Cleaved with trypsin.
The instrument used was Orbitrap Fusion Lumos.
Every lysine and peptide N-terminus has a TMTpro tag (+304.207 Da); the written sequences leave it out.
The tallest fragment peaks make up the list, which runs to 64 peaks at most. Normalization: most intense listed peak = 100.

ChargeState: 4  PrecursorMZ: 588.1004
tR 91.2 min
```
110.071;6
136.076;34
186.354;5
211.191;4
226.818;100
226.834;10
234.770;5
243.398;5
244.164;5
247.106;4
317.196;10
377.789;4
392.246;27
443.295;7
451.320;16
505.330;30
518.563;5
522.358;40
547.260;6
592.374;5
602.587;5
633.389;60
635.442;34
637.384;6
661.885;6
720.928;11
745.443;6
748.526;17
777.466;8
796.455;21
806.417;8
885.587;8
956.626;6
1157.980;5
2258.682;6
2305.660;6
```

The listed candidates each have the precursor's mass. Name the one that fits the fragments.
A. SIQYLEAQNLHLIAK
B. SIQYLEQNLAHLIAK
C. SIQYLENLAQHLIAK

Candidate B. Matches (b and y ions) = 12 for A, 14 for B and 12 for C.

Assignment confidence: 0.99
Annotated peaks:
451.32 → y1
522.36 → y2
635.44 → y3
748.53 → y4
885.59 → y5
443.30 → y5++
956.63 → y6
592.37 → y8++
720.93 → y10++
777.47 → y11++
392.25 → b1
505.33 → b2
633.39 → b3
796.46 → b4
110.07 → imm. H
136.08 → imm. Y